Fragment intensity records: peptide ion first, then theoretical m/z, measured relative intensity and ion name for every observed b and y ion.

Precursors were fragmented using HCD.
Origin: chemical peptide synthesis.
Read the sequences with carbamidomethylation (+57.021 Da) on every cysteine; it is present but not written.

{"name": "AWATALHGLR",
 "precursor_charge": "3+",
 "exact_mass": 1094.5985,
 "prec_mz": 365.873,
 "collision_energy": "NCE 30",
 "ms2": [[175.12, 37, "y1"], [241.65, 64, "y4^2"], [258.12, 31, "b2"], [288.20, 3, "y2"], [298.19, 23, "y5^2"], [333.71, 26, "y6^2"], [345.22, 69, "y3"], [384.23, 28, "y7^2"], [419.75, 30, "y8^2"], [482.28, 100, "y4"], [595.37, 54, "y5"], [666.40, 63, "y6"], [767.45, 18, "y7"], [838.49, 9, "y8"]]}

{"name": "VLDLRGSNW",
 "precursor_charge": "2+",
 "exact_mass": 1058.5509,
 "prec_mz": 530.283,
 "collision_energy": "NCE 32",
 "ms2": [[205.10, 15, "y1"], [213.16, 12, "b2"], [319.14, 2, "y2"], [328.19, 4, "b3"], [597.37, 3, "b5"], [619.29, 5, "y5"], [654.39, 1, "b6"], [732.38, 25, "y6"], [741.43, 4, "b7"], [847.41, 100, "y7"], [855.47, 22, "b8"], [960.49, 27, "y8"]]}

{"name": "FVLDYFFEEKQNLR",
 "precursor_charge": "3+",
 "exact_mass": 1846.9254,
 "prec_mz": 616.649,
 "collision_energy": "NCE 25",
 "ms2": [[247.14, 20, "b2"], [360.23, 1, "b3"], [530.30, 2, "y4"], [532.28, 2, "y8^2"], [605.81, 4, "y9^2"], [658.40, 2, "y5"], [687.35, 12, "y10^2"], [744.86, 21, "y11^2"], [787.44, 2, "y6"], [801.40, 100, "y12^2"], [850.94, 8, "y13^2"], [916.48, 2, "y7"], [1063.55, 2, "y8"]]}

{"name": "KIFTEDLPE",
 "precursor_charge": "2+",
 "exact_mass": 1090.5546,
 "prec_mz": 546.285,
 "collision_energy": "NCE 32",
 "ms2": [[148.06, 1, "y1"], [242.19, 1, "b2"], [245.11, 100, "y2"], [389.25, 2, "b3"], [619.34, 3, "b5"], [734.37, 15, "b6"], [847.46, 19, "b7"]]}